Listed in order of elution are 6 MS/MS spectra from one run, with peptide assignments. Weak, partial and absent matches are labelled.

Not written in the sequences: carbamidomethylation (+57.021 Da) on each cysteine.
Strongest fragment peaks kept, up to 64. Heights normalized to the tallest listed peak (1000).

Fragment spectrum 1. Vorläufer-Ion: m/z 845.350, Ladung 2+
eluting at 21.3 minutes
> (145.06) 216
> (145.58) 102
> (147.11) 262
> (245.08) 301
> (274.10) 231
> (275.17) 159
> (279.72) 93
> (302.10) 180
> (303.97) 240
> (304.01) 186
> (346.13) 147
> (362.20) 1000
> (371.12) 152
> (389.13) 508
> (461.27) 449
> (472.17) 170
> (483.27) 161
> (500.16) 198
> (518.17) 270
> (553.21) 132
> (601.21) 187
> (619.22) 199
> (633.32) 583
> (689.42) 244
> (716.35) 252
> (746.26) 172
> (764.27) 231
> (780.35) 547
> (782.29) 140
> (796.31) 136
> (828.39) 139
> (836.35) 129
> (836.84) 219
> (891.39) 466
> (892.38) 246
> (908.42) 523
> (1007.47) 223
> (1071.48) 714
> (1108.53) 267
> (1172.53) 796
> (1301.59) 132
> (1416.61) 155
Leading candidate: no reliable match
Observed mass: 1688.685 Da

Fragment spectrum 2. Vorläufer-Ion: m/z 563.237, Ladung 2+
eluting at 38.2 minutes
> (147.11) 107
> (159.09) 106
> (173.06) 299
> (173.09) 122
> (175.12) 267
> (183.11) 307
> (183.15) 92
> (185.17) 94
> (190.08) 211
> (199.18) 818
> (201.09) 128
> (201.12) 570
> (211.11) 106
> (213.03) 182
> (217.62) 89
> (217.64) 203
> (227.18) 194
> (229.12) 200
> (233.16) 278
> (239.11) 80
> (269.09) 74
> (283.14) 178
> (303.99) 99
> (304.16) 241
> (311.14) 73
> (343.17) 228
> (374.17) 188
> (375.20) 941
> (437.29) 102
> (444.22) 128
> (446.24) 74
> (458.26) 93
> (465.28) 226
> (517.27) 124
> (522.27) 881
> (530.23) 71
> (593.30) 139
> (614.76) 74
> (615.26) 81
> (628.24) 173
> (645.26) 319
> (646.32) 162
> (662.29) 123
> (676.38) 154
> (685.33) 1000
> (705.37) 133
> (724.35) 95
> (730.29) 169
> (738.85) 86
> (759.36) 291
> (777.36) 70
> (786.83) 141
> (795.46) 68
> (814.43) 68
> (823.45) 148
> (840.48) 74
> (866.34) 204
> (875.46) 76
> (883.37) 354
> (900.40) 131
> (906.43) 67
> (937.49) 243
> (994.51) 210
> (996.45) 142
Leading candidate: no reliable match
Observed mass: 1124.459 Da

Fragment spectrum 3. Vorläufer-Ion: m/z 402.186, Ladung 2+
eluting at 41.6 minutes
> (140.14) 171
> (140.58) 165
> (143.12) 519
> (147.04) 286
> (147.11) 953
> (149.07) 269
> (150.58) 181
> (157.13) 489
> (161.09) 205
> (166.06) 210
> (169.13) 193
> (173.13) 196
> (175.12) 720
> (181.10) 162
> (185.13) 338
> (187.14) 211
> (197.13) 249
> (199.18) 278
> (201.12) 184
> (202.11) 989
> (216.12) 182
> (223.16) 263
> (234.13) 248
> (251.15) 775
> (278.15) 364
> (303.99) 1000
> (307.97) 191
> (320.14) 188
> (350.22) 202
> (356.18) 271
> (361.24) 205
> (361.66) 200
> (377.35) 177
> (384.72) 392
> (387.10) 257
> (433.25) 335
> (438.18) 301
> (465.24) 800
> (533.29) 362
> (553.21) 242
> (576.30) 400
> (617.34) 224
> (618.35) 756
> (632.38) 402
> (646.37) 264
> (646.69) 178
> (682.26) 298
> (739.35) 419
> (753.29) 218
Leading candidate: unassigned
Observed mass: 802.357 Da

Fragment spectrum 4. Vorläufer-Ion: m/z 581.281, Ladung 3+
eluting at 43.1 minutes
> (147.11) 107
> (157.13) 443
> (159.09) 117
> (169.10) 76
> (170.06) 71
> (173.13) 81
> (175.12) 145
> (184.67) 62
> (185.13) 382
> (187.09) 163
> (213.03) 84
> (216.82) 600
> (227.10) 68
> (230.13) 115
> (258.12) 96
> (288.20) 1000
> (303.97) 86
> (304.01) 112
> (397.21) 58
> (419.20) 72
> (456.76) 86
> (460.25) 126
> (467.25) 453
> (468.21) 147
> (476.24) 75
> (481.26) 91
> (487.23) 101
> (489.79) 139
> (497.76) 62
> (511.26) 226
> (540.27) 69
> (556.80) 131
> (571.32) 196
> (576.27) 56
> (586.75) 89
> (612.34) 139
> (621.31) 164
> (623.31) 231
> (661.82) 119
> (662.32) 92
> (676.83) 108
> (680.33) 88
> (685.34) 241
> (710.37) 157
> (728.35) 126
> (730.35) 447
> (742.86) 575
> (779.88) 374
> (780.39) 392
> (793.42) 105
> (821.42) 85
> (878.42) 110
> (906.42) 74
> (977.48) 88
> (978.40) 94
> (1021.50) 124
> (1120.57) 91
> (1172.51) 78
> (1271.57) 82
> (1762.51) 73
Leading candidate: AWDQEAEGAGPELGRR, probability 90%
PTMs: none; Intensity explained: 16%; Observed mass: 1740.821 Da
Annotated peaks: 175.12 [y1], 456.76 [y9^2], 556.80 [y11^2], 685.34 [y13^2], 742.86 [y14^2], 258.12 [b2], 676.83 [y13-17^2], 230.13 [a2], 159.09 [imm W]
Likely co-fragmented peptide: ALVHERDEAVYGDLR, charge 3, m/z 581.63; its peaks: 185.13 [b2], 288.20 [y2], 460.25 [y4], 623.31 [y5], 793.42 [y7], 1021.50 [b9], 1120.57 [b10]

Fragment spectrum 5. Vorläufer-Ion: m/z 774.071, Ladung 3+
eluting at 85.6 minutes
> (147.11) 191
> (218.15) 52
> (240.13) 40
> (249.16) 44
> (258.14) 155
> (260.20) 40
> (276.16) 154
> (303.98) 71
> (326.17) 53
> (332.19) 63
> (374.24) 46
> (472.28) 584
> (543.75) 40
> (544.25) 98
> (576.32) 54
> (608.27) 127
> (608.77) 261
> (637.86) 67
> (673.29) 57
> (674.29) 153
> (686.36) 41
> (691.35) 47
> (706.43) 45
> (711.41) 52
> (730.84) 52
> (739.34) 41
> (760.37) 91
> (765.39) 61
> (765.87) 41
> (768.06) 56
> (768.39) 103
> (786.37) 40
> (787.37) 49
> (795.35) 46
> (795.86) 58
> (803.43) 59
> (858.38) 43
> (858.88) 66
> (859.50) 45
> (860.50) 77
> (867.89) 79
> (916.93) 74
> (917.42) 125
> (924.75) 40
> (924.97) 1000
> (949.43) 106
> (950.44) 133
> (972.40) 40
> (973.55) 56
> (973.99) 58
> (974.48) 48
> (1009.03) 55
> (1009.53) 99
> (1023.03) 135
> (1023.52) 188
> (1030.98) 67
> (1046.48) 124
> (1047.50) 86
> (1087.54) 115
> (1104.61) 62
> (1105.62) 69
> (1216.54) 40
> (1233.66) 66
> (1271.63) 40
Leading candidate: ARFEELNADLFRGTLDPVEK, probability 60%
Observed mass: 2319.191 Da
Annotated peaks: 147.11 [y1], 276.16 [y2], 472.28 [y4], 637.86 [y11^2], 1046.48 [b9], 924.97 [b16^2], 1023.03 [b18^2], 1087.54 [b19^2], 258.14 [y2-18], 686.36 [y12-18^2], 768.06 [precursor-18^3], 768.39 [precursor-17^3], 326.17 [int. LDP], 1023.52 [b18^2 isotope]
Likely co-fragmented peptide: TREGNDLYHEMIESGVINLK, charge 3, m/z 773.39; its peaks: 260.20 [y2], 374.24 [y3], 673.29 [b6], 786.37 [b7], 949.43 [b8]

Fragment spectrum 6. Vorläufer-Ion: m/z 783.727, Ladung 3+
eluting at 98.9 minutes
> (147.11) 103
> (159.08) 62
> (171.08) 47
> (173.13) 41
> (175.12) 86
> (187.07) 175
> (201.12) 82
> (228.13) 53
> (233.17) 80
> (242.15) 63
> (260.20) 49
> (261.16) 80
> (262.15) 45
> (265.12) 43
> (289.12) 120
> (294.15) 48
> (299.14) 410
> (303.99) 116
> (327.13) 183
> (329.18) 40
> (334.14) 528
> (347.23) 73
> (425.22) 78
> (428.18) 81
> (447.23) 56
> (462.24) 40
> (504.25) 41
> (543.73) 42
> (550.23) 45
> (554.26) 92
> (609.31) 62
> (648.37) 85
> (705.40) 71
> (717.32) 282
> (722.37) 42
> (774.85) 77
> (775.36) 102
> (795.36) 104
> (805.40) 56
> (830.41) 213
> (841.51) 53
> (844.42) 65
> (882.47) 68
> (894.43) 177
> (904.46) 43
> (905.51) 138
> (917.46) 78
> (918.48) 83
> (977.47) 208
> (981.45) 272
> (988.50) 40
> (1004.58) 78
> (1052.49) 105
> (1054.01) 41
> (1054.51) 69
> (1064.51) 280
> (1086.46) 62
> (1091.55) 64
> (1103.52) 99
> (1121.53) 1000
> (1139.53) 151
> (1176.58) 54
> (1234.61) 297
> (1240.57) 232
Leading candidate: QDM[+15.9949]PSEDVVSLQVSLINLAM[+15.9949]K, probability 45%
Observed mass: 2348.159 Da
Annotated peaks: 147.11 [y1], 294.15 [y2], 705.40 [y6], 905.51 [y8], 1004.58 [y9], 841.51 [y8-64]
Likely co-fragmented peptide: DAFLGSFLYEYSR, charge 2, m/z 784.38; its peaks: 175.12 [y1], 187.07 [b2], 262.15 [y2], 334.14 [b3], 425.22 [y3], 447.23 [b4], 504.25 [b5], 717.32 [y5], 830.41 [y6], 977.47 [y7], 1064.51 [y8], 1121.53 [y9], 1234.61 [y10]

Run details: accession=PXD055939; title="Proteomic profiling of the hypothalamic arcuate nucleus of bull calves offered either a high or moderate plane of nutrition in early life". organism=Bos taurus. Experimental condition: material: hypothalamic arcuate nucleus. Proteins were proteolysed with trypsin. Acquisition: HCD on Q Exactive HF.